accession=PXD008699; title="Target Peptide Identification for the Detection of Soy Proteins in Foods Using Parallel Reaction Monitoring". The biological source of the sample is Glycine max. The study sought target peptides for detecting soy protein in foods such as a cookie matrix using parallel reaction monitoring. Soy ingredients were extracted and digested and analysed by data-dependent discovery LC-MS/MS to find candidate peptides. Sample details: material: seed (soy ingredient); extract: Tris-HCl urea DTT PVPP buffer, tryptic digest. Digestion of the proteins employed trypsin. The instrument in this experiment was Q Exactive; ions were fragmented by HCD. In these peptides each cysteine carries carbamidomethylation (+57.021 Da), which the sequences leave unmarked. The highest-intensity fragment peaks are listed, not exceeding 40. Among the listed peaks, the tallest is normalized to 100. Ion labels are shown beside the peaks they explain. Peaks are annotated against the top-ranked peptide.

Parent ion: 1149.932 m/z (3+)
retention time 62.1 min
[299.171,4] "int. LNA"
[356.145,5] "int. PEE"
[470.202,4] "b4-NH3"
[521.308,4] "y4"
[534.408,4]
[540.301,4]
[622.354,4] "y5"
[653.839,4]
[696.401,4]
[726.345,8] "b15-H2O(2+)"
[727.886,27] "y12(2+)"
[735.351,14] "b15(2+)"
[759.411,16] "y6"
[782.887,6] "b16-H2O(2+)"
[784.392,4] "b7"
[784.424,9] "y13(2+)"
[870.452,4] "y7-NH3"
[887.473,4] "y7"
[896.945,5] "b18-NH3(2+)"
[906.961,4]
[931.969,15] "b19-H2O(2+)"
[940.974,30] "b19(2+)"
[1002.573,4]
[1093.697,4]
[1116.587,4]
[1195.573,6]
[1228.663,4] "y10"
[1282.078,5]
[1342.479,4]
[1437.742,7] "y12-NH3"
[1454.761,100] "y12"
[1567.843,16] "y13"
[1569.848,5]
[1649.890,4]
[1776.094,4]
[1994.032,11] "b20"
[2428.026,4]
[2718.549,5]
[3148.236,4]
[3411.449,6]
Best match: TNDRPSIGN(+0.98)LAGANSLLNALPEEVIQHTFNLK
Certainty: 45%
Other candidates: TNDRPSIGNLAGAN(+0.98)SLLNALPEEVIQHTFNLK (prob. 30%); another sequence or form (prob. 25%)
Too few site-determining ions to place the modification firmly.
Neutral mass: 3446.774 Da